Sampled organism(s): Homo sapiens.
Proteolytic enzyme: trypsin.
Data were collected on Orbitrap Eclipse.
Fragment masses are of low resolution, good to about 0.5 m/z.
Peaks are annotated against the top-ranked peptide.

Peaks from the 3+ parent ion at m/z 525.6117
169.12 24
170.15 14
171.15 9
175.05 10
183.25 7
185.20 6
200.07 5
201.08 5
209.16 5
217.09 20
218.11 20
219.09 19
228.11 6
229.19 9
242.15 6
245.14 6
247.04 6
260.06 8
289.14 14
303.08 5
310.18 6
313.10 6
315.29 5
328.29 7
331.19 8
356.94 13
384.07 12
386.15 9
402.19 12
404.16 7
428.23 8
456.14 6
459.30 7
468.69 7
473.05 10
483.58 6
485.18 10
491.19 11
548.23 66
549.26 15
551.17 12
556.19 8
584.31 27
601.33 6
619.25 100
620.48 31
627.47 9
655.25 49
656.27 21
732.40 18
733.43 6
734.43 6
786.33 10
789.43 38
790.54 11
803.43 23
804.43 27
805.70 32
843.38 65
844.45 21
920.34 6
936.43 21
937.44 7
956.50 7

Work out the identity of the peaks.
[(218.11, "y2"), (289.14, "y3"), (404.16, "y4"), (491.19, "y5"), (548.23, "y6"), (619.25, "y7"), (310.18, "y7++"), (732.40, "y8"), (789.43, "y9"), (920.34, "y10"), (428.23, "b4"), (485.18, "b5"), (584.31, "b6"), (655.25, "b7"), (328.29, "b7++"), (786.33, "b8"), (843.38, "b9"), (956.50, "b10"), (201.08, "y2-NH3"), (601.33, "y7-H2O"), (386.15, "y4-H2O or y9-H2O++"), (549.26, "y6 M+1"), (656.27, "b7 M+1"), (733.43, "y8 M+1"), (790.54, "y9 M+1"), (844.45, "b9 M+1")]

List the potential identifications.
KADIGVAMGIAGSDAAK (99%)

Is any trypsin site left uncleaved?
Total missed: 1 (after K1).

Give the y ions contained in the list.
y2, y3, y4, y5, y6, y7, y8, y9 and y10.

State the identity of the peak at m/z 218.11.
The ion at m/z 218.11 is y2, corresponding to the last 2 residues (AK), charge 1+.